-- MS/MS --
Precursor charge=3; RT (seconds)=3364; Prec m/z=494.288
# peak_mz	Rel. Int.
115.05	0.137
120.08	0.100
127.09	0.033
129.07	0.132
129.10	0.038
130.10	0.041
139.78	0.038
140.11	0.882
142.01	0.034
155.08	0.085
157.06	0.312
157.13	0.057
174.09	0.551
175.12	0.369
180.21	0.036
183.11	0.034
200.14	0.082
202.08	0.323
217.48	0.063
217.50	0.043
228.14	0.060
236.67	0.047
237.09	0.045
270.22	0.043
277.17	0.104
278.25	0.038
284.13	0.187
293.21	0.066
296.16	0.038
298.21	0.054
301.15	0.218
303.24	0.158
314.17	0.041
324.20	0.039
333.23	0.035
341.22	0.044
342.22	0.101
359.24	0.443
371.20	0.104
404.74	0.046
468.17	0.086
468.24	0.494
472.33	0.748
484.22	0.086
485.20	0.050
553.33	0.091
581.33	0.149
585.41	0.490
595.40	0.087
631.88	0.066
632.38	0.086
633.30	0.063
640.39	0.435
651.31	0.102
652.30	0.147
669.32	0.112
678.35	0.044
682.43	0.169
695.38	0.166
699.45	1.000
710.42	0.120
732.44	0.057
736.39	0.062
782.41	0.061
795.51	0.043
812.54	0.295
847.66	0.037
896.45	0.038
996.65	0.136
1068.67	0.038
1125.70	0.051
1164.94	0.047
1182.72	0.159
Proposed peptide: NSPGEK(prop)INLLK(prop)R (probable, 90%)
Modifications: propionylation on K6 and propionylation on K11
Calculated monoisotopic mass: 1479.8409 Da
Explained intensity: 69%
From protein: Interferon-inducible double-stranded RNA-dependent protein kinase activator A (PRKRA, O75569)
Protein positions: 220-231
Protein's organism: Homo sapiens
Precursor neutral mass: 1479.842 Da
Annotated peaks: 175.12 = y1 | 359.24 = y2 | 472.33 = y3 | 236.67 = y3²⁺ | 585.41 = y4 | 293.21 = y4²⁺ | 699.45 = y5 | 812.54 = y6 | 996.65 = y7 | 1125.70 = y8 | 1182.72 = y9 | 640.39 = y10²⁺ | 202.08 = b2 | 485.20 = b5 | 669.32 = b6 | 782.41 = b7 | 896.45 = b8 | 342.22 = y2-NH3 | 682.43 = y5-NH3 | 795.51 = y6-NH3 | 631.88 = y10-NH3²⁺ | 468.17 = b5-NH3 | 651.31 = b6-H2O | 652.30 = b6-NH3 | 174.09 = a2 | 127.09 = int PG-CO | 155.08 = int PG | 200.14 = int IN-CO | 228.14 = int IN | 270.22 = int K(prop)I-CO | 284.13 = int PGE | 296.16 = int EK(prop)-H2O | 298.21 = int K(prop)I | 314.17 = int EK(prop) | 341.22 = int INL | 371.20 = int GEK(prop) | 468.24 = int PGEK(prop) | 581.33 = int PGEK(prop)I | 695.38 = int PGEK(prop)IN

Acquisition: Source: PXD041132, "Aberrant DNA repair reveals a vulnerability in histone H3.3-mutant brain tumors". Source species: Homo sapiens. Recorded for this sample: strain: U2OS; material: cells (histone gel bands from total extract). Peptides were produced with trypsin as the protease. Run on Q Exactive HF, fragmented with HCD.